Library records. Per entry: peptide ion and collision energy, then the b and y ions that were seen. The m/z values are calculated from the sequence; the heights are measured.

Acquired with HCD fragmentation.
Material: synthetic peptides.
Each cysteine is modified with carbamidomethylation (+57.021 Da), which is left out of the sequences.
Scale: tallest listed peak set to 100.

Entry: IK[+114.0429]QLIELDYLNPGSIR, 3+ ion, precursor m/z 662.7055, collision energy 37
    175.119 27 [y1]
    265.158 20 [y5²⁺]
    288.203 6 [y2]
    356.229 9 [b2]
    375.235 7 [y3]
    432.257 19 [y4]
    484.288 18 [b3]
    529.309 100 [y5]
    597.372 25 [b4]
    643.352 75 [y6]
    710.456 18 [b5]
    756.436 35 [y7]
    839.499 26 [b6]
    919.500 21 [y8]
    952.583 5 [b7]
    1034.526 20 [y9]
    1067.609 16 [b8]
    1147.611 5 [y10]
    1276.653 4 [y11]

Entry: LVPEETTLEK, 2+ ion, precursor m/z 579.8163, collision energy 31
    147.113 4 [y1]
    213.160 8 [b2]
    276.155 3 [y2]
    389.239 1 [y3]
    473.740 100 [y8²⁺]
    490.287 2 [y4]
    591.335 4 [y5]
    720.377 15 [y6]
    849.420 16 [y7]
    946.473 39 [y8]

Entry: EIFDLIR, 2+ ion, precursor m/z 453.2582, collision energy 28
    175.119 17 [y1]
    243.134 10 [b2]
    288.203 22 [y2]
    332.195 27 [y5²⁺]
    401.287 44 [y3]
    516.314 69 [y4]
    663.382 100 [y5]
    776.466 2 [y6]

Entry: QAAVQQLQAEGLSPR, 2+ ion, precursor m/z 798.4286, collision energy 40
    175.119 28 [y1]
    200.103 87 [b2]
    271.140 100 [b3]
    272.172 46 [y2]
    359.204 33 [y3]
    370.208 35 [b4]
    472.288 7 [y4]
    498.267 7 [b5]
    529.309 91 [y5]
    626.326 2 [b6]
    658.352 28 [y6]
    729.389 52 [y7]
    857.448 58 [y8]
    970.532 62 [y9]
    1098.590 53 [y10]
    1226.649 56 [y11]
    1325.717 23 [y12]
    1396.754 20 [y13]
    1467.791 3 [y14]

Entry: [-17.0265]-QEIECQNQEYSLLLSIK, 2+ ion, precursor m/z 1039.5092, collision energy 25
    147.113 39 [y1]
    260.197 26 [y2]
    347.229 100 [y3]
    354.166 37 [b3]
    460.313 48 [y4]
    483.209 23 [b4]
    573.397 28 [y5]
    686.481 22 [y6]
    773.513 46 [y7]
    798.409 81 [y13²⁺]
    862.930 25 [y14²⁺]
    919.472 22 [y15²⁺]
    936.576 46 [y8]
    1013.399 33 [b8]
    1065.619 44 [y9]
    1142.442 54 [b9]
    1193.678 37 [y10]
    1305.505 29 [b10]
    1307.721 57 [y11]
    1435.779 40 [y12]
    1595.810 17 [y13]

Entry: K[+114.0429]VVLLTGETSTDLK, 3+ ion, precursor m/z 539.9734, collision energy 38
    147.113 51 [y1]
    260.197 78 [y2]
    342.214 13 [b2]
    375.224 25 [y3]
    441.282 53 [b3]
    476.271 25 [y4]
    554.366 100 [b4]
    563.304 54 [y5]
    664.351 81 [y6]
    667.450 40 [b5]
    793.394 17 [y7]
    850.415 62 [y8]
    951.463 25 [y9]
    1064.547 5 [y10]

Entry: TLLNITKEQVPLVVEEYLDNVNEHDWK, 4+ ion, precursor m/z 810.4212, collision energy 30
    147.113 22 [y1]
    215.139 100 [b2]
    328.223 12 [b3]
    333.192 49 [y2]
    414.685 4 [y6²⁺]
    442.266 24 [b4]
    448.219 16 [y3]
    457.271 4 [b8²⁺]
    521.241 12 [y8²⁺]
    521.301 12 [b9²⁺]
    555.350 14 [b5]
    570.835 2 [b10²⁺]
    585.278 18 [y4]
    619.361 6 [b11²⁺]
    635.297 8 [y10²⁺]
    656.398 4 [b6]
    700.341 25 [y17³⁺]
    716.828 10 [y11²⁺]
    781.350 8 [y12²⁺]
    828.363 31 [y6]
    845.871 18 [y13²⁺]
    895.405 29 [y14²⁺]
    913.535 10 [b8]
    944.939 31 [y15²⁺]
    971.154 8 [y24³⁺]
    1001.481 12 [y16²⁺]
    1008.849 8 [y25³⁺]
    1041.594 27 [b9]
    1050.008 75 [y17²⁺]
    1140.662 29 [b10]
    1156.502 35 [y9]
    1269.586 22 [y10]
    1432.649 10 [y11]
    1561.692 4 [y12]
    1690.734 6 [y13]

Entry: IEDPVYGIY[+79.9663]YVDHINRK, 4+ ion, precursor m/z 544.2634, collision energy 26
    147.113 4 [y1]
    243.134 13 [b2]
    358.161 11 [b3]
    417.257 3 [y3]
    455.214 18 [b4]
    467.562 19 [y10³⁺]
    486.569 57 [y11³⁺]
    522.783 12 [y8²⁺]
    540.924 67 [y12³⁺]
    554.282 41 [b5]
    606.298 17 [y14³⁺]
    644.298 66 [y9²⁺]
    644.640 4 [y15³⁺]
    667.400 13 [y5]
    700.840 26 [y10²⁺]
    717.345 5 [b6]
    729.350 100 [y11²⁺]
    774.367 18 [b7]
    810.882 58 [y12²⁺]

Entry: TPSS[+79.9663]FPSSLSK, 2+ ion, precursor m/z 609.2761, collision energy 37
    147.113 53 [y1]
    199.108 24 [b2]
    234.145 45 [y2]
    286.140 7 [b3]
    309.676 23 [y6²⁺]
    347.229 12 [y3]
    434.261 10 [y4]
    521.293 10 [y5]
    558.752 14 [y10²⁺]
    618.346 100 [y6]
    765.414 18 [y7]

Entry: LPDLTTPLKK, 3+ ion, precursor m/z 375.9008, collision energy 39
    147.113 83 [y1]
    211.144 42 [b2]
    243.176 20 [y4²⁺]
    275.208 91 [y2]
    326.171 84 [b3]
    388.292 29 [y3]
    439.255 6 [b4]
    485.345 100 [y4]
    586.392 12 [y5]
    687.440 15 [y6]
    800.524 4 [y7]
    915.551 10 [y8]

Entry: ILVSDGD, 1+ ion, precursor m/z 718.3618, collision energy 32
    134.045 2 [y1]
    191.066 14 [y2]
    227.175 100 [b2]
    306.093 14 [y3]
    326.244 13 [b3]
    393.125 17 [y4]
    413.276 4 [b4]
    492.194 13 [y5]
    528.303 2 [b5]

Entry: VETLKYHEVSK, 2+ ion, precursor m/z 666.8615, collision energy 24
    147.113 10 [y1]
    229.118 30 [b2]
    234.145 44 [y2]
    330.166 27 [b3]
    333.213 18 [y3]
    443.250 10 [b4]
    445.740 3 [y7²⁺]
    462.256 13 [y4]
    500.759 7 [b8²⁺]
    502.282 5 [y8²⁺]
    550.293 13 [b9²⁺]
    552.806 100 [y9²⁺]
    571.345 5 [b5]
    593.809 18 [b10²⁺]
    599.315 20 [y5]
    617.327 29 [y10²⁺]
    734.408 10 [b6]
    762.378 51 [y6]
    871.467 16 [b7]
    890.473 37 [y7]
    1000.510 14 [b8]
    1003.557 13 [y8]
    1099.578 32 [b9]
    1104.605 26 [y9]
    1186.610 10 [b10]
    1233.647 3 [y10]